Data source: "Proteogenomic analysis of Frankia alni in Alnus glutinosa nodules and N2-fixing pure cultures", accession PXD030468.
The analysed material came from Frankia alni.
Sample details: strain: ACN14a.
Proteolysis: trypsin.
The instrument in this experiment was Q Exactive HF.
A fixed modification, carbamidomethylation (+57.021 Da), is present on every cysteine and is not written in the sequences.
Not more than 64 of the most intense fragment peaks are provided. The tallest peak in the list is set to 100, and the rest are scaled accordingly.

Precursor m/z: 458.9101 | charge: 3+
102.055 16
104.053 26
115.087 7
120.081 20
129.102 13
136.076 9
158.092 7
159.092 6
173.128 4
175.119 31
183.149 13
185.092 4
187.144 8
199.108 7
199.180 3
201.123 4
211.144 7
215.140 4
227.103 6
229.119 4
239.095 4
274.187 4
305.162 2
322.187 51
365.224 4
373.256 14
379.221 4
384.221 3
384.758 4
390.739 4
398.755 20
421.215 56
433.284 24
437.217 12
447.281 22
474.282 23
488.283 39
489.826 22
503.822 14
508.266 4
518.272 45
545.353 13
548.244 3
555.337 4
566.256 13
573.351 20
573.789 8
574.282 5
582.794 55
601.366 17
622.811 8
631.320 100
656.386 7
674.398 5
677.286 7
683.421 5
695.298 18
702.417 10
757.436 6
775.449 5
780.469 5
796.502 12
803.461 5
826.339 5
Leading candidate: LPELREEFWR - high, 95%
Calculated monoisotopic mass: 1373.7092 Da; Share of listed intensity explained: 42%; Bond coverage: 5 of 9; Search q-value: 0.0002; Source protein: succinate dehydrogenase (sdhA, Q0RE27); Protein's organism: Frankia alni; Neutral mass: 1373.708 Da; Stretches of unproven order: L4-E7, F8-W9
Fragment matches:
immonium E: 102.055
immonium F: 120.081
y(1)-NH3: 158.092
immonium W: 159.092
y(1): 175.119
a(2): 183.149
b(2): 211.144
y(9)+++: 421.215
y(3): 508.266
y(7)++: 518.272
y(8)-H2O++: 573.789
y(8)-NH3++: 574.282
y(8)++: 582.794
y(9)-NH3++: 622.811
y(9)++: 631.320